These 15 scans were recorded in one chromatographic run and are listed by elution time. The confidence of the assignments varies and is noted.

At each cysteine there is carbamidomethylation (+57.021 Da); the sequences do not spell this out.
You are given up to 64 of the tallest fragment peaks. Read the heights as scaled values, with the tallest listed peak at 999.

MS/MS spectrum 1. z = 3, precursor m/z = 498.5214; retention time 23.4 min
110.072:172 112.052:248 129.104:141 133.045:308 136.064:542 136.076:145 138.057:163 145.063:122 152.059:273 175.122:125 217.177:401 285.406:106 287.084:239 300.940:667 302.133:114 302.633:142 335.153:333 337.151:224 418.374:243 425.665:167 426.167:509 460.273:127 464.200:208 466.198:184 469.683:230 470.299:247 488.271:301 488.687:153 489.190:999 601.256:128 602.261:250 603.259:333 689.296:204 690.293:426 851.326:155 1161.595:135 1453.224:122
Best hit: not identified

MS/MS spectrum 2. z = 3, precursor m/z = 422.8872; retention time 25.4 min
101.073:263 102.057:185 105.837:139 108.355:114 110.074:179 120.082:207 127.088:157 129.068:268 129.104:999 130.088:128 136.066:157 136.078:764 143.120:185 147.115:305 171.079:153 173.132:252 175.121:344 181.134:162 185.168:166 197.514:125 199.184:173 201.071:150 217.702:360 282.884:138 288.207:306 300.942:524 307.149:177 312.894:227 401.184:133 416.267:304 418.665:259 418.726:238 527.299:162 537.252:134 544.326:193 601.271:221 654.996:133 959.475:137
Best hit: no peptide assigned

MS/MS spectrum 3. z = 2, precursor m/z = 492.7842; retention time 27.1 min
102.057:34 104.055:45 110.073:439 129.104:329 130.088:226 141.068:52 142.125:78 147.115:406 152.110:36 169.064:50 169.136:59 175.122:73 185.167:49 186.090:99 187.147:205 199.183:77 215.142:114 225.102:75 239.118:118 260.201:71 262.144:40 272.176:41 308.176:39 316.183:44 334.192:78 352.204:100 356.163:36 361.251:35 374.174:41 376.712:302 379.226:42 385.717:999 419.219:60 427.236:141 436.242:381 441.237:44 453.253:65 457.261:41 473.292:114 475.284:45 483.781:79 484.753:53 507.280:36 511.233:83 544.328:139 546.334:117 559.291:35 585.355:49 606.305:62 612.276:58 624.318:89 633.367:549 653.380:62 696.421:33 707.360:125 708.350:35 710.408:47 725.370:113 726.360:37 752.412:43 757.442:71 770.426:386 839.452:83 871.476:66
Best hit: NGGIPANTLK
Match confidence: 70%
Runners-up: none found
Fragment matches: 129.104: y1-H2O, 130.088: y1-NH3, 147.115: y1, 260.201: y2, 361.251: y3, 483.781: precursor-H2O^2+, 546.334: y5, 606.305: b7-H2O, 624.318: b7, 707.360: b8-H2O, 725.370: b8

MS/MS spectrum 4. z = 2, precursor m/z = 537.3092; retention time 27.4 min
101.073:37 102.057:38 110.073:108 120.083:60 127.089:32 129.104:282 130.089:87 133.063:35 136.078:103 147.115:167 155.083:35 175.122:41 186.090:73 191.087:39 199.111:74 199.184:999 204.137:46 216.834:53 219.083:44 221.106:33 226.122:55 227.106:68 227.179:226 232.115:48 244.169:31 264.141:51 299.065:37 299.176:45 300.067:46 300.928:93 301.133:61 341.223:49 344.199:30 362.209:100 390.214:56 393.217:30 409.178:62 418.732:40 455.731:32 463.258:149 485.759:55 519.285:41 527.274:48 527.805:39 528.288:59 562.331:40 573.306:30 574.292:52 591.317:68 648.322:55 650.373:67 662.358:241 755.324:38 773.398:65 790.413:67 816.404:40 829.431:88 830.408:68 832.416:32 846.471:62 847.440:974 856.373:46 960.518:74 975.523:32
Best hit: unassigned

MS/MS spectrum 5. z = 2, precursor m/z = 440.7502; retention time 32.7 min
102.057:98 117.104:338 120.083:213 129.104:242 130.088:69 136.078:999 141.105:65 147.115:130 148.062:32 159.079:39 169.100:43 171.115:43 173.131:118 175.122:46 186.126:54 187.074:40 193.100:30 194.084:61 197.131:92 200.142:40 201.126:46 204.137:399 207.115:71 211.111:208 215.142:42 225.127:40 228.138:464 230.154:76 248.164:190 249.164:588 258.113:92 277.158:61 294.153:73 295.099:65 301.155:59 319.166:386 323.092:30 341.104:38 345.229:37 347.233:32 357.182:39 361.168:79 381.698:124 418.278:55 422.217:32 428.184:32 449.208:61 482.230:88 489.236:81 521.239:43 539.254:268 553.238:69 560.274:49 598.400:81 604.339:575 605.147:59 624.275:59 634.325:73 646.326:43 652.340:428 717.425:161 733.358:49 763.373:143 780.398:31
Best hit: no confident match

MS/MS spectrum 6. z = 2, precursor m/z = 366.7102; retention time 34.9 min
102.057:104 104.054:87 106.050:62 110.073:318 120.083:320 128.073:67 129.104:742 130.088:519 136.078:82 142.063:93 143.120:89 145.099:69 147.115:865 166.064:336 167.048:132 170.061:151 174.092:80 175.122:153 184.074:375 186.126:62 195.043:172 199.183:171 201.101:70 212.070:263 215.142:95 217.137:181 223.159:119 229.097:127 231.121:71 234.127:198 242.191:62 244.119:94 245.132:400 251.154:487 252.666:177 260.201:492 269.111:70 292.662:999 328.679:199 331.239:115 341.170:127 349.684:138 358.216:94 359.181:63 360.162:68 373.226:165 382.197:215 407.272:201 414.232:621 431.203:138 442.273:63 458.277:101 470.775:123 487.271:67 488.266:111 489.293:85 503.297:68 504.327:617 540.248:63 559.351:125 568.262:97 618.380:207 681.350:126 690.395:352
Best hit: unidentified

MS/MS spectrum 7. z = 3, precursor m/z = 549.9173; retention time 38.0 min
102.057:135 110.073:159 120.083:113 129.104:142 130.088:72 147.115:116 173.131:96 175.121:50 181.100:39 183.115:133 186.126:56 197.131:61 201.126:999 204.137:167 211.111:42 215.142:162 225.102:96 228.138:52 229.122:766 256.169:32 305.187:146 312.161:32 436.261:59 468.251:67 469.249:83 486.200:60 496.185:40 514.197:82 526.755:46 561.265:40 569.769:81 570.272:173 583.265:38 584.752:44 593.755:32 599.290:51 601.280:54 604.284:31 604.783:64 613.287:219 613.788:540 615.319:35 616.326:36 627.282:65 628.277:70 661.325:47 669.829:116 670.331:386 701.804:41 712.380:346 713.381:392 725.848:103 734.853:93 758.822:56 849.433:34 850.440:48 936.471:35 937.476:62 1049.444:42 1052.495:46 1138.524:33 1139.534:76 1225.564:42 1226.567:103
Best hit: no confident match

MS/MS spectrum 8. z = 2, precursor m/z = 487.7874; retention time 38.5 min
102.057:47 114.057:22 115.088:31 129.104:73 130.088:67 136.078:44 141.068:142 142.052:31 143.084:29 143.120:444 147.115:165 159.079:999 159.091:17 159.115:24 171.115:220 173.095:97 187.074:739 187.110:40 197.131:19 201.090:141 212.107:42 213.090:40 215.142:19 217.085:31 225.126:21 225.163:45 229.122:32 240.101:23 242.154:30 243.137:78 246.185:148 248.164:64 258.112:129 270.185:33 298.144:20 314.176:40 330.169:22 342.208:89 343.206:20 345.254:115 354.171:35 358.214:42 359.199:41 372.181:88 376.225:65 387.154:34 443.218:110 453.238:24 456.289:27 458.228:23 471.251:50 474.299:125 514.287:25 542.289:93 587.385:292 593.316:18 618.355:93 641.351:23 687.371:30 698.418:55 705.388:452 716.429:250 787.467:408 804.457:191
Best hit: GLVSEIQTK
Match confidence: 90%
Runners-up: none found
PTMs: none
Residues the ladder does not order: G1-L2, E5-I6
Fragment matches: 102.057: imm. E, 129.104: y1-H2O, 130.088: y1-NH3, 143.120: a2, 147.115: y1, 171.115: b2, 248.164: y2, 270.185: b3, 330.169: int. SEI, 358.214: y3-H2O, 359.199: y3-NH3, 376.225: y3, 458.228: int. SEIQ, 618.355: y5, 687.371: y6-H2O, 705.388: y6, 804.457: y7
Another precursor seems to contribute: DAAEIEVVK/2 at m/z 487.27, with 187.074: b2, 246.185: y2, 258.112: b3, 345.254: y3, 387.154: b4, 474.299: y4, 587.385: y5, 716.429: y6, 787.467: y7

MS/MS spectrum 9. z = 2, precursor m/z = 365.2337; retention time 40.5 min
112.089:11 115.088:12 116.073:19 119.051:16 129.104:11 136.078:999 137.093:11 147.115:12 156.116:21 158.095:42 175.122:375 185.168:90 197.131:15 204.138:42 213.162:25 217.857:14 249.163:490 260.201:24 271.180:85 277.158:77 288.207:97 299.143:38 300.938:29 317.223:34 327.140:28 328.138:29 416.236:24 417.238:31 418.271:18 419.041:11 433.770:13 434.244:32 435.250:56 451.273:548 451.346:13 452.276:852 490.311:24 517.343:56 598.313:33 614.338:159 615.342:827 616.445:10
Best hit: no reliable match

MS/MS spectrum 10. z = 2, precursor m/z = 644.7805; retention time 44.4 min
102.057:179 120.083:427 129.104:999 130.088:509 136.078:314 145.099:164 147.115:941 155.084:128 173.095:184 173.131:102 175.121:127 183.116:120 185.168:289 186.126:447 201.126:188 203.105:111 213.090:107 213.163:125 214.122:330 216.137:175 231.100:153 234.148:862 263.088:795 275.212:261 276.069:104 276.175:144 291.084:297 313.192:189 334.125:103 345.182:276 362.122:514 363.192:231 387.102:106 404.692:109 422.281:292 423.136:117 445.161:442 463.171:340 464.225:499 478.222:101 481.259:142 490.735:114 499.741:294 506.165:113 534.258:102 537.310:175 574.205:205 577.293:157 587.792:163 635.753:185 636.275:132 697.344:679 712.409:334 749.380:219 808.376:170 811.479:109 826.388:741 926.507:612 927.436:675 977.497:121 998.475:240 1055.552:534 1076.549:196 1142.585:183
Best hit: none found

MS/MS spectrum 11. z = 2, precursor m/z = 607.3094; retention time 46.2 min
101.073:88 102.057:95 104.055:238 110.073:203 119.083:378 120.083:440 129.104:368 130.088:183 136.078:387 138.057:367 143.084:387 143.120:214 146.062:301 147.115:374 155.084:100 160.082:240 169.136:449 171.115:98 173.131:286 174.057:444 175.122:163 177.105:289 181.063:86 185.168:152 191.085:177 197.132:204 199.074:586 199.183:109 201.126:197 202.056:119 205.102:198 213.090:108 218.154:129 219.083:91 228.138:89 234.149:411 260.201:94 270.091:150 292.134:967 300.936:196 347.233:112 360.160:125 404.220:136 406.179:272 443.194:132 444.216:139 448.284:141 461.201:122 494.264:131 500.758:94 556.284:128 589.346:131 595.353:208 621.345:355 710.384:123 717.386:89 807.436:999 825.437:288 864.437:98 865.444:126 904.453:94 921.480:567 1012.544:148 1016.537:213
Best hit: unidentified

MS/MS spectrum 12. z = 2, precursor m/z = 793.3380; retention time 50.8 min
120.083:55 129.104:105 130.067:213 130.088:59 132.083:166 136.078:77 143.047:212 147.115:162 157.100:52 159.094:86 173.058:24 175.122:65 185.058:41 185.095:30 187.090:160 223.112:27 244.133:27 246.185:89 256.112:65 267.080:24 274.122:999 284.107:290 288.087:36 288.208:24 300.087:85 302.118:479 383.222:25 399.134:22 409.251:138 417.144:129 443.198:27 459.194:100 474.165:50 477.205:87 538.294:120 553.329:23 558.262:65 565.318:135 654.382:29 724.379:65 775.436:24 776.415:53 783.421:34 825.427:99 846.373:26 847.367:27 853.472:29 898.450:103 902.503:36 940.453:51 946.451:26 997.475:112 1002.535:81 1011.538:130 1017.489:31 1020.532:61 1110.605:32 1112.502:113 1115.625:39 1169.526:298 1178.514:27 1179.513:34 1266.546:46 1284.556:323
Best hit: not identified

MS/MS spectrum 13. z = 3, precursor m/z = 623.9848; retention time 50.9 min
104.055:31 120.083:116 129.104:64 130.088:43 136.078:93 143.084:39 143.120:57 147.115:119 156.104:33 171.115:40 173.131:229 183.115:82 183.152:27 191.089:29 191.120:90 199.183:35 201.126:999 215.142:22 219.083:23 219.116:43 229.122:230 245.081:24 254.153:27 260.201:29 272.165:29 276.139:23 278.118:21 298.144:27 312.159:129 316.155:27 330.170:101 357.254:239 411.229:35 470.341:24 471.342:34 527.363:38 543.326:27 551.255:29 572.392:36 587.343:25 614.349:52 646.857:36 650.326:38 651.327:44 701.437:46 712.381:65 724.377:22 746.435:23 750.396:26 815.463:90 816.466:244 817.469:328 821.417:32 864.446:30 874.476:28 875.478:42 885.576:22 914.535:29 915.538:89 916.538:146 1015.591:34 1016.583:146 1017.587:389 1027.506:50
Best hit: EVSMMDEYMVKPAVIK
Match confidence: 90%
Runners-up: none found
PTMs: none
Residues the ladder does not order: E1-V2, D6-Y8, M9-K11, P12-V14
Fragment matches: 104.055: imm. M, 129.104: y1-H2O, 130.088: y1-NH3, 136.078: imm. Y, 147.115: y1, 201.126: a2, 229.122: b2, 260.201: y2, 298.144: b3-H2O, 316.155: b3, 527.363: y5, 646.857: y11^2+, 712.381: y12^2+, 821.417: y14^2+, 885.576: y8

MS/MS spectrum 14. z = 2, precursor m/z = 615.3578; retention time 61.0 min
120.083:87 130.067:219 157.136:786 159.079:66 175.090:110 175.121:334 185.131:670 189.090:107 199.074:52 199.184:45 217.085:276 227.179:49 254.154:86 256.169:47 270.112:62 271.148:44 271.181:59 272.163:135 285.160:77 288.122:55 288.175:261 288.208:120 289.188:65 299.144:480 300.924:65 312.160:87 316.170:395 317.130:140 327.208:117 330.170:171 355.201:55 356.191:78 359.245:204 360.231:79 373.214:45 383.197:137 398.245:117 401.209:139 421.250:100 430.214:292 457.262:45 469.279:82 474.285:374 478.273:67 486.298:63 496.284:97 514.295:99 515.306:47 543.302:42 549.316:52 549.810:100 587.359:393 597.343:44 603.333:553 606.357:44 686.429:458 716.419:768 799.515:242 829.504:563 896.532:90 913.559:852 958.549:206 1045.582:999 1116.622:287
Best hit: not identified

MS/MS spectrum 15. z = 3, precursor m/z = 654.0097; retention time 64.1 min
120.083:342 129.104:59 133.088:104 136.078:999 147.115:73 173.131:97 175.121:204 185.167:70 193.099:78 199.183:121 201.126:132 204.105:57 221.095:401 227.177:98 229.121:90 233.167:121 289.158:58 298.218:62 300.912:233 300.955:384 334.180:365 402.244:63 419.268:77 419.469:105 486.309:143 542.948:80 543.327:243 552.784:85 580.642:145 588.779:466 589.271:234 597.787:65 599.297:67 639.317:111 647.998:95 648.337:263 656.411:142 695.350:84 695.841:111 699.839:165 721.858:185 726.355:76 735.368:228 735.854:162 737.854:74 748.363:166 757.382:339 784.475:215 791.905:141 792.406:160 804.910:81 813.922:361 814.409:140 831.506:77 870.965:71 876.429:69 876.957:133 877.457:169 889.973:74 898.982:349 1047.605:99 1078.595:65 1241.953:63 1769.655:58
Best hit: none found

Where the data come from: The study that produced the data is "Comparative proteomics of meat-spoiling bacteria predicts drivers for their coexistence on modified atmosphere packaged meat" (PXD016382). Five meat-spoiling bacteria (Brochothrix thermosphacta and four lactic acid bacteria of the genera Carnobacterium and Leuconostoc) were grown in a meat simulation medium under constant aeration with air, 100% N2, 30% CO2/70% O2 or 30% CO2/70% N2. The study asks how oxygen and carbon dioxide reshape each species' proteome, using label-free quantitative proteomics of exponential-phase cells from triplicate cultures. Sample details: material: bacterial cells; medium: meat simulation medium; time: exponential growth phase. The protease used was trypsin. Instrument: Q Exactive HF-X (fragmentation by HCD).